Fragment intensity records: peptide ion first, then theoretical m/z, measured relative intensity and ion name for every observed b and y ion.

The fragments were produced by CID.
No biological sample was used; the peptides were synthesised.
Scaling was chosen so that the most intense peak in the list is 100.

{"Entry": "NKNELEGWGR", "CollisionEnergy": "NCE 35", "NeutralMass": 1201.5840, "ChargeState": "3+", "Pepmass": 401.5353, "mz": [175.119, 179.098, 209.614, 232.140, 238.124, 243.145, 243.619, 300.161, 302.646, 357.188, 359.188, 364.682, 393.193, 418.220, 423.709, 475.241, 480.730, 486.231, 486.233, 514.743, 544.778, 599.315, 604.284, 717.368, 728.357, 785.379], "intensity": [5, 1, 4, 20, 15, 6, 6, 45, 9, 7, 4, 100, 19, 16, 1, 89, 6, 37, 37, 1, 4, 17, 55, 1, 7, 2], "assignment": ["y1", "b3++", "y3++", "y2", "y4++", "b2", "b4++", "b5++", "y5++", "b3", "y6++", "b6++", "b7++", "y3", "y7++", "y4", "y8++", "b4", "b8++", "b9++", "y9++", "b5", "y5", "y6", "b6", "b7"]}

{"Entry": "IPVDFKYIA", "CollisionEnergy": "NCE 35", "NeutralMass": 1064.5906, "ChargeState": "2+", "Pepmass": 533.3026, "mz": [203.139, 211.144, 310.213, 321.186, 350.705, 366.202, 425.239, 428.234, 432.237, 476.761, 488.779, 494.297, 572.308, 641.366, 700.403, 756.393, 855.461, 863.466, 952.514, 976.550], "intensity": [1, 4, 2, 1, 1, 1, 4, 2, 8, 100, 26, 1, 2, 5, 5, 11, 14, 5, 7, 2], "assignment": ["y2", "b2", "b3", "y5++", "b6++", "y3", "b4", "y7++", "b7++", "y8++", "b8++", "y4", "b5", "y5", "b6", "y6", "y7", "b7", "y8", "b8"]}

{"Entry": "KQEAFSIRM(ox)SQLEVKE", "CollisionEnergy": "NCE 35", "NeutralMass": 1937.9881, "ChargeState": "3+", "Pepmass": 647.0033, "mz": [229.124, 257.161, 276.155, 309.179, 346.174, 373.208, 375.224, 386.203, 457.241, 480.767, 490.242, 504.266, 554.284, 568.292, 597.800, 604.309, 617.350, 661.830, 668.350, 691.341, 718.372, 741.885, 745.409, 777.403, 782.893, 804.425, 832.427, 832.441, 841.925, 896.475, 905.954, 960.526, 979.477, 1107.562, 1135.578, 1194.594, 1248.662, 1322.652, 1335.694, 1435.736, 1482.762, 1564.779], "intensity": [1, 1, 5, 1, 1, 1, 7, 1, 1, 1, 1, 2, 1, 1, 7, 10, 2, 3, 2, 1, 8, 5, 2, 7, 43, 1, 51, 51, 23, 16, 100, 1, 1, 1, 1, 1, 1, 1, 1, 1, 1, 1], "assignment": ["b4++", "b2", "y2", "y5++", "b6++", "y6++", "y3", "b3", "b4", "b8++", "y8++", "y4", "b9++", "y9++", "b10++", "b5", "y5", "b11++", "y11++", "b6", "b12++", "y12++", "y6", "y13++", "b13++", "b7", "b14++", "y7", "y14++", "b15++", "y15++", "b8", "y8", "b9", "y9", "b10", "y10", "b11", "y11", "b12", "y12", "b13"]}

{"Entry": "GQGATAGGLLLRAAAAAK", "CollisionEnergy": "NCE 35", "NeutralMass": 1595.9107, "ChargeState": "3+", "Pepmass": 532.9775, "mz": [186.087, 216.134, 218.150, 243.109, 289.187, 314.146, 329.703, 360.224, 386.245, 415.194, 431.261, 442.787, 486.231, 499.329, 502.298, 527.840, 543.252, 548.317, 556.351, 583.836, 591.870, 619.354, 642.393, 654.873, 658.399, 677.912, 690.391, 706.423, 713.358, 725.910, 770.452, 771.484, 826.442, 884.568, 939.526, 1095.627], "intensity": [6, 1, 1, 1, 1, 2, 1, 1, 1, 1, 1, 1, 2, 1, 1, 1, 1, 1, 14, 1, 13, 1, 27, 1, 1, 10, 1, 100, 1, 1, 1, 1, 1, 1, 1, 1], "assignment": ["b2", "y5++", "y2", "b3", "y3", "b4", "y7++", "y4", "y8++", "b5", "y5", "y9++", "b6", "y10++", "y6", "y11++", "b7", "b12++", "y12++", "b13++", "y13++", "b14++", "y14++", "b15++", "y7", "y15++", "b16++", "y16++", "b9", "b17++", "y17++", "y8", "b10", "y9", "b11", "b12"]}

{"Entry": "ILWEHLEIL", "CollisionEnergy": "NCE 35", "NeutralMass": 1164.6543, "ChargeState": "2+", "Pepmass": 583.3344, "mz": [227.175, 245.186, 340.182, 374.229, 377.211, 413.255, 461.245, 470.250, 487.313, 517.787, 542.297, 624.372, 679.356, 753.414, 792.440, 921.483, 939.493, 1034.567, 1052.578], "intensity": [12, 32, 1, 2, 1, 2, 21, 14, 3, 100, 2, 3, 2, 5, 6, 88, 32, 51, 2], "assignment": ["b2", "y2", "b5++", "y3", "y6++", "b3", "b7++", "y7++", "y4", "b8++", "b4", "y5", "b5", "y6", "b6", "b7", "y7", "b8", "y8"]}

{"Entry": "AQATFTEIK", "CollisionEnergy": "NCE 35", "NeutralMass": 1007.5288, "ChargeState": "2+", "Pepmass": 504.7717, "mz": [147.113, 200.103, 260.197, 271.140, 319.181, 369.705, 372.188, 389.239, 405.224, 490.287, 519.256, 620.304, 637.356, 738.403, 749.346, 809.440, 862.430, 937.499], "intensity": [1, 43, 8, 16, 1, 1, 5, 3, 1, 8, 2, 1, 15, 41, 3, 100, 5, 1], "assignment": ["y1", "b2", "y2", "b3", "y5++", "y6++", "b4", "y3", "y7++", "y4", "b5", "b6", "y5", "y6", "b7", "y7", "b8", "y8"]}

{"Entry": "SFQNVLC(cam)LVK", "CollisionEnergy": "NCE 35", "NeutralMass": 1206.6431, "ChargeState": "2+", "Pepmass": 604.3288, "mz": [235.108, 246.181, 316.694, 359.265, 363.166, 477.209, 487.279, 519.296, 560.813, 576.278, 632.380, 689.362, 731.448, 845.491, 849.392, 962.476, 973.550, 1061.545], "intensity": [10, 6, 1, 11, 7, 6, 69, 66, 8, 53, 100, 25, 15, 54, 5, 9, 32, 88], "assignment": ["b2", "y2", "y5++", "y3", "b3", "b4", "y8++", "y4", "y9++", "b5", "y5", "b6", "y6", "y7", "b7", "b8", "y8", "b9"]}

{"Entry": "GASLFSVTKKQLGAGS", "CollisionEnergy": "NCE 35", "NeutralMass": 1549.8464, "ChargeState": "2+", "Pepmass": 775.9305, "mz": [216.098, 234.108, 291.130, 329.182, 404.214, 445.259, 446.250, 476.250, 494.793, 510.298, 532.273, 538.309, 563.282, 574.327, 611.843, 630.869, 659.380, 660.367, 662.351, 668.385, 694.898, 711.901, 723.409, 747.420, 763.398, 788.462, 889.510, 891.493, 988.579, 1019.588, 1075.611, 1147.647, 1222.679, 1260.731, 1317.753, 1335.763, 1388.790, 1422.795], "intensity": [1, 1, 2, 7, 10, 2, 2, 9, 2, 2, 9, 15, 7, 8, 34, 25, 14, 48, 10, 22, 27, 35, 21, 41, 4, 30, 100, 6, 37, 27, 81, 24, 38, 16, 2, 1, 1, 1], "assignment": ["b3", "y3", "y4", "b4", "y5", "y9++", "b9++", "b5", "y10++", "b10++", "y6", "y11++", "b6", "b11++", "y12++", "b12++", "b13++", "y7", "b7", "y13++", "b14++", "y14++", "b15++", "y15++", "b8", "y8", "y9", "b9", "y10", "b10", "y11", "b11", "y12", "b12", "b13", "y13", "b14", "y14"]}

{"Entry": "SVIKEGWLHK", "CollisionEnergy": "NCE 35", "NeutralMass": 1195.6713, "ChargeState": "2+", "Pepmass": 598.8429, "mz": [187.108, 279.168, 284.172, 300.192, 385.203, 397.256, 400.719, 428.287, 449.251, 457.261, 505.793, 525.790, 555.327, 557.329, 583.335, 614.351, 640.357, 769.399, 800.430, 897.494, 913.514, 1010.578, 1050.573, 1109.647], "intensity": [9, 1, 12, 6, 1, 11, 1, 6, 19, 3, 100, 55, 14, 21, 29, 17, 41, 60, 9, 34, 29, 14, 27, 1], "assignment": ["b2", "b5++", "y2", "b3", "y6++", "y3", "b7++", "b4", "y7++", "b8++", "y8++", "b9++", "y9++", "b5", "y4", "b6", "y5", "y6", "b7", "y7", "b8", "y8", "b9", "y9"]}

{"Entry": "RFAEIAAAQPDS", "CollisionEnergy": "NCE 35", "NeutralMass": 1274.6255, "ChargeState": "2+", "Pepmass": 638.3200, "mz": [221.077, 304.177, 318.130, 344.692, 375.214, 380.211, 415.730, 446.188, 479.759, 504.257, 517.225, 528.285, 585.799, 588.262, 617.341, 659.299, 688.378, 759.415, 772.384, 830.452, 901.426, 958.510, 972.463, 1055.563, 1119.532, 1170.590], "intensity": [1, 1, 51, 1, 1, 2, 3, 12, 3, 2, 5, 1, 4, 5, 6, 5, 9, 14, 2, 24, 1, 100, 1, 1, 1, 1], "assignment": ["y2", "b2", "y3", "b6++", "b3", "b7++", "b8++", "y4", "b9++", "b4", "y5", "b10++", "b11++", "y6", "b5", "y7", "b6", "b7", "y8", "b8", "y9", "b9", "y10", "b10", "y11", "b11"]}